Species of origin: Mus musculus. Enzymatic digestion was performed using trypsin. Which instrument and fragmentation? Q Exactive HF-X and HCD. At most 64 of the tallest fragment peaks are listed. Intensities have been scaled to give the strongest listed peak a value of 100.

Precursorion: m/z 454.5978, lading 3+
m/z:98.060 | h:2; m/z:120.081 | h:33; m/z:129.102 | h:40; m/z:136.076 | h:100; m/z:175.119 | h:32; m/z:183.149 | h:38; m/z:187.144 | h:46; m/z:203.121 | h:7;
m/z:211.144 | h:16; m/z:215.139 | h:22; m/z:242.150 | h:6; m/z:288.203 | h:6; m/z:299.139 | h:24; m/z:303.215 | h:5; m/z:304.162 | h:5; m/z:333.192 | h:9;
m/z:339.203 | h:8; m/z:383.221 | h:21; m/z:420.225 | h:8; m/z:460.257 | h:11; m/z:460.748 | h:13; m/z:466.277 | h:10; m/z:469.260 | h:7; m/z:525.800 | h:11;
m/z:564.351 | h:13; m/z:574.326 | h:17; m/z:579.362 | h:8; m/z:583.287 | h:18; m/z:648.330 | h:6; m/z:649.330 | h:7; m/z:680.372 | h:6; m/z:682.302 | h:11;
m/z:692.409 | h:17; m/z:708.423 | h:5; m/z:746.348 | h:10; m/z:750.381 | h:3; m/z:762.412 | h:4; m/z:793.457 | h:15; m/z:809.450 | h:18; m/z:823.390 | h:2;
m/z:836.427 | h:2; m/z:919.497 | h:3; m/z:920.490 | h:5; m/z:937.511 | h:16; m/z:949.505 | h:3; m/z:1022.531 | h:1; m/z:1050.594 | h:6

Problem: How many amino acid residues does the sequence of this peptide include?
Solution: The peptide is 11 residues long.

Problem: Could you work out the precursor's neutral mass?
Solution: 1360.772 Da, which is the difference m/z − 1.00728 multiplied by 3.

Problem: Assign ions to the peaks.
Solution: {"136.076": "imm(Y)", "187.144": "a2", "183.149": "internal PL-CO", "175.119": "y1", "215.139": "b2", "383.221": "y9+++", "809.450": "y6", "574.326": "y9++", "211.144": "internal PL", "937.511": "y7", "460.748": "y7-NH3++", "460.257": "y7-H2O++", "525.800": "y8++", "466.277": "y3", "339.203": "internal PLQ", "579.362": "y4", "469.260": "y7++", "1050.594": "y8", "242.150": "internal LQ", "303.215": "y2", "920.490": "y7-NH3", "919.497": "y7-H2O"}

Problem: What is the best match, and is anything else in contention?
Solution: LTPLQTELYKR, secure